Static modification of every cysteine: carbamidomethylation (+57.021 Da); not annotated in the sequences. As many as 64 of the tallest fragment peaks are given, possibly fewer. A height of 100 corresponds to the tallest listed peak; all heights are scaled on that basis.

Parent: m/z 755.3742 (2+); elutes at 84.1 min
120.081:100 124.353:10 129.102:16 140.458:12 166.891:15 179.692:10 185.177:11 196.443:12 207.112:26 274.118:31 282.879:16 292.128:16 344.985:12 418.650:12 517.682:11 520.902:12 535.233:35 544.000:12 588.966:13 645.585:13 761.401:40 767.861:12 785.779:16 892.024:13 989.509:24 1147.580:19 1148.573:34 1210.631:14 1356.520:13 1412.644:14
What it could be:
1) FSGASADILLSEGDK (90%)
Calculated monoisotopic mass: 1508.7359 Da | Precursor mass error: -1.3 ppm | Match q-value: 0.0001 | Protein match: Persulfide dioxygenase ETHE1, mitochondrial (ETHE1, A0A671Y3J4) | Protein positions: 148-162 | Organism: Sparus aurata | Residues whose order the peaks leave open: F1-G3, S5-A6, D7-I8, S11-K15
Peak identities:
  535.233 y5
  761.401 y7
  989.509 y9
  1147.580 y11
  292.128 b3
  129.102 y1-H2O
  274.118 b3-H2O
  207.112 a2
  120.081 imm F

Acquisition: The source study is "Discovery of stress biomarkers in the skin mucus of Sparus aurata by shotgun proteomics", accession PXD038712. The material is from Sparus aurata. The peptides come from proteins digested with trypsin. Spectrometer: Q Exactive.